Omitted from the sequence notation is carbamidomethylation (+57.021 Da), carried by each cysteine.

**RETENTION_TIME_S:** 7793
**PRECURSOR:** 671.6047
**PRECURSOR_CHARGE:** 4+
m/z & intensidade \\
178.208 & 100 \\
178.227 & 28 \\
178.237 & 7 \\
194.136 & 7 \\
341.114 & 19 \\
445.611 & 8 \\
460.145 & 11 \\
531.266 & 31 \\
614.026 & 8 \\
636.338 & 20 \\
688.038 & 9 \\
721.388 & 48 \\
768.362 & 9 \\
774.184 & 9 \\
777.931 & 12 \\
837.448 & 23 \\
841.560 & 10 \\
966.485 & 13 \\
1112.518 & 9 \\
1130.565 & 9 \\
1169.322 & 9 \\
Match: NTHRHSITNPLAVLYEFTSQNIK, probability 90%
Modified residues: none; Calculated mass: 2682.3878 Da; Error: +0.7 ppm; Intensity explained: 39%; Cleavages seen: 6 of 22; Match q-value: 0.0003; Neutral mass: 2682.390 Da; Order not shown by the fragments: N1-N9, P10-L11, A12-V13, F17-K23
Fragment assignments:
531.27: b9++
636.34: b11++
721.39: b13++
777.93: b14++
837.45: y7
966.49: y8
1112.52: y9-NH3

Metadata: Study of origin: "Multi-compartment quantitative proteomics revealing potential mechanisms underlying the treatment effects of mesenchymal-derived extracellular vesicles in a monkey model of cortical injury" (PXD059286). In terms of species, the sample is from Macaca mulatta. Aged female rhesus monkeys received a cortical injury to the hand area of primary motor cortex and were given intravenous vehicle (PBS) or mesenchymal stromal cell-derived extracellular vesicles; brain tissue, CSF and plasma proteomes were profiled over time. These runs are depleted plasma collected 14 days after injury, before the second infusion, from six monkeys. Conditions of this sample: material: depleted plasma; health: cortical injury of primary motor cortex; time: 14 days after injury (before second infusion). Enzyme: trypsin. Acquisition details: instrument Orbitrap Fusion Lumos, fragmentation HCD.